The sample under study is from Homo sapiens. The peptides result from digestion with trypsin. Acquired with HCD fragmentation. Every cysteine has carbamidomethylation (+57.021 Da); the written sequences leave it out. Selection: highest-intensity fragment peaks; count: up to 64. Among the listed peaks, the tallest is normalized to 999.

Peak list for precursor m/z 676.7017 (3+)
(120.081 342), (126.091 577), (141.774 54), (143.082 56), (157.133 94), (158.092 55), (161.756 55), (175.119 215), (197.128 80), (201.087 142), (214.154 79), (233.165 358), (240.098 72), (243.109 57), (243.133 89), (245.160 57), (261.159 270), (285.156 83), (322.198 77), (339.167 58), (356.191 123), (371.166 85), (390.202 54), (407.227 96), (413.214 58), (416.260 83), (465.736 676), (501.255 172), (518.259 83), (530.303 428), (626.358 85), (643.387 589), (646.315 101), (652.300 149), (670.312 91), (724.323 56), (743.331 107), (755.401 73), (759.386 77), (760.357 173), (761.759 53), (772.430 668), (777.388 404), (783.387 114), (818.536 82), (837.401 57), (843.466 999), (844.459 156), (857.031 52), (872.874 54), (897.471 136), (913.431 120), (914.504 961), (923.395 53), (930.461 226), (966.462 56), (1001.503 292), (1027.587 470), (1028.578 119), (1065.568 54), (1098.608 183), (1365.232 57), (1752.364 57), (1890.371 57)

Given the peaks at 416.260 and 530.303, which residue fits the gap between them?
The spacing of 114.043 matches asparagine (N), whose residue mass is 114.043.

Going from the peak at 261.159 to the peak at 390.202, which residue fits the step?
That is a gap of 129.043, so it matches glutamate (E) (residue mass 129.043).

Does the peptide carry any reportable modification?
Yes, it bears acetylation on K7.

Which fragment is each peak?
y1: 175.119
y3: 416.260
y4: 530.303
y5: 643.387
y5^2: 322.198
y6: 772.430
y7: 843.466
y8: 914.504
y9: 1027.587
b2: 261.159
b3: 390.202
b4: 518.259
b5: 646.315
b6: 760.357
b7: 930.461
b7^2: 465.736
b8: 1001.503
b8^2: 501.255
y1-NH3: 158.092
y5-NH3: 626.358
y6-NH3: 755.401
y8-NH3: 897.471
b6-NH3: 743.331
b7-NH3: 913.431
a2: 233.165
int AA: 143.082
int AE: 201.087
int QN: 243.109
int LE: 243.133
int NK[Acetyl]: 285.156
int NK[Acetyl]A: 356.191
int QQN: 371.166
int QNK[Acetyl]: 413.214
imm. F: 120.081
imm. K(ac)-NH3: 126.091

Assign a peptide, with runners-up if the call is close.
FLEQQNK[Acetyl]ALAAELNQLR
Certainty: 99%

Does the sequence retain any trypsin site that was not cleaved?
There are none.

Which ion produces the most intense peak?
That peak, m/z 843.466, is y7: the last 7 residues (AELNQLR), charge 1+.

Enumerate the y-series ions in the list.
y1, y3, y4, y5, y6, y7, y8 and y9.